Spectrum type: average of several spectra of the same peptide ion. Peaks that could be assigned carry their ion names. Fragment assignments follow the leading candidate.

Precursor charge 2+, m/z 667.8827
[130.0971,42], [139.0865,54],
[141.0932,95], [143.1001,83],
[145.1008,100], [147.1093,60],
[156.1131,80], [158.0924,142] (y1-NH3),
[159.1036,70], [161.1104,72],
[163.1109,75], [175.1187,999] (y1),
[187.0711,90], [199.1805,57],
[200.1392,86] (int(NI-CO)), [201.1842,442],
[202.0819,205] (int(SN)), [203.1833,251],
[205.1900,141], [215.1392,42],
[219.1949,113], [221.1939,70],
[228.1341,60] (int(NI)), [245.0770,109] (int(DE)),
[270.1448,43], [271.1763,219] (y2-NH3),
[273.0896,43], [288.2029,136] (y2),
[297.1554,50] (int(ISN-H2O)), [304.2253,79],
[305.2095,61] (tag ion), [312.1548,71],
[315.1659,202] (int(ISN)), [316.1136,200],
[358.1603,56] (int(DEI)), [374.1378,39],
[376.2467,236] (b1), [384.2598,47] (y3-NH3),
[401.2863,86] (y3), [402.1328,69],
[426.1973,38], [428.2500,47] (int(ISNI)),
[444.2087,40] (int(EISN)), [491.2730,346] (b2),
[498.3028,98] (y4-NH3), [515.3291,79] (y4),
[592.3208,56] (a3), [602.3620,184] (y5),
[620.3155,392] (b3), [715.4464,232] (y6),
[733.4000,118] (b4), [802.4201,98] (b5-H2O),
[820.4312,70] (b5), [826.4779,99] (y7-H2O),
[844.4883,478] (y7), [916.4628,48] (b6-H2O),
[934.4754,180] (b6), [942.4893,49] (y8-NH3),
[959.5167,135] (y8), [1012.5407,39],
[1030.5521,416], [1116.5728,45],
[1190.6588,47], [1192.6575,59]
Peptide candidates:
1. (itraq8)-ADEISNIIR (0.99)
Mods: an iTRAQ 8-plex tag on the N-terminus; Elemental formula: C50[13C]7H99N16[15N]O19; Calculated mass: 1333.7508 Da; Source protein: ATP synthase subunit alpha, chloroplastic (atpA, P56757); Order not fixed by the main ion series: none

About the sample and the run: Organism(s): Arabidopsis thaliana. Note that fragmentation was by HCD.